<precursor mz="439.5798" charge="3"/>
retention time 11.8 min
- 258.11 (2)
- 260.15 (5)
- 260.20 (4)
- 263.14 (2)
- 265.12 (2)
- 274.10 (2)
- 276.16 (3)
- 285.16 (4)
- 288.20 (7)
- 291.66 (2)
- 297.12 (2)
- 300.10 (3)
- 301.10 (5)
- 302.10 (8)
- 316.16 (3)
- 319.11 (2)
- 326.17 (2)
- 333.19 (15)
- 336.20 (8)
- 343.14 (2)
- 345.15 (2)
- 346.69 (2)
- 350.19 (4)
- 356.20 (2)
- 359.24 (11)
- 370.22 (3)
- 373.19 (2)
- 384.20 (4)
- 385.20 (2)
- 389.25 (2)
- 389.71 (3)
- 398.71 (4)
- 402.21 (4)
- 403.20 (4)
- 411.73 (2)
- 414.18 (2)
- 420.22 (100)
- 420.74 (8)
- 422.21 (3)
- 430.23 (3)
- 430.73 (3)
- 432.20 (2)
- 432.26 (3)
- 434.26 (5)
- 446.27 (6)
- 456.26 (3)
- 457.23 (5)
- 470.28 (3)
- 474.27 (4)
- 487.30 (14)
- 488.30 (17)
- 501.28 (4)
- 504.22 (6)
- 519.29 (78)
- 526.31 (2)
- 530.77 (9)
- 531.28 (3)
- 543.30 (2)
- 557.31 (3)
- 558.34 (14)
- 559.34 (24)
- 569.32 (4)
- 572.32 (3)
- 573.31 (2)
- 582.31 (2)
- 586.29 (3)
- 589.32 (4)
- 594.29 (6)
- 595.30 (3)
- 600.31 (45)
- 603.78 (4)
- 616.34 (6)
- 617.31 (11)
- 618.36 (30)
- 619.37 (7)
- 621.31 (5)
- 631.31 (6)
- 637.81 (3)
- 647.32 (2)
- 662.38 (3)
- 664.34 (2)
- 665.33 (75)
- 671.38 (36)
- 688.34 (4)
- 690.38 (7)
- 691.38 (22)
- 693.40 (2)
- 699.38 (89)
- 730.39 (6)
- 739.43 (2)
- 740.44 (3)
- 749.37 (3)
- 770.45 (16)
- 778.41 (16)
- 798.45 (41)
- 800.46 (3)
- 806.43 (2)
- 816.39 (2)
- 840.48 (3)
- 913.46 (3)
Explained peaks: 333.19 y3, 420.22 y4, 519.29 y5, 260.15 y5^2, 618.36 y6, 456.26 b4, 600.31 b6, 699.38 b7, 350.19 b7^2, 798.45 b8, 543.30 b11^2, 316.16 y3-NH3, 402.21 y4-H2O, 501.28 y5-H2O, 263.14 b5-H2O^2, 291.66 b6-H2O^2, 671.38 a7, 770.45 a8, 274.10 internal GES
Candidate peptides:
1) LRGESGVVVSTGR - firm
PTMs: none; Elemental formula: C54H97N19O19; Precursor error: -2.5 ppm; Cleavages seen: 7 of 12; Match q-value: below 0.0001; Neutral mass: 1315.718 Da; Residues the ladder does not order: L1-E4, S5-G6, G12-R13
Probable co-eluting peptide: VIAC(cam)SLSK, 2+, precursor 439.24. Ions: 434.26 y4, 594.29 y5, 665.33 y6, 778.41 y7

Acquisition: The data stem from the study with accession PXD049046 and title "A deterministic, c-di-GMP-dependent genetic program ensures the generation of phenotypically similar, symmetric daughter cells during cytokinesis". organism=Myxococcus xanthus. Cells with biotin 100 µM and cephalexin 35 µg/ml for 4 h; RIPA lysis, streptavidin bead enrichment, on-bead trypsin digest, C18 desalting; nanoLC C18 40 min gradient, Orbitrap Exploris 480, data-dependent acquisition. Recorded for this sample: material: cells; treatment: biotin 100 µM and cephalexin 35 µg/ml; time: 4 h; medium: 1% CTT liquid medium; extract: streptavidin enrichment of biotinylated proteins, on-bead tryptic digest. Protein digestion was performed with trypsin. MS instrument: Orbitrap Exploris 480 | fragmentation: HCD.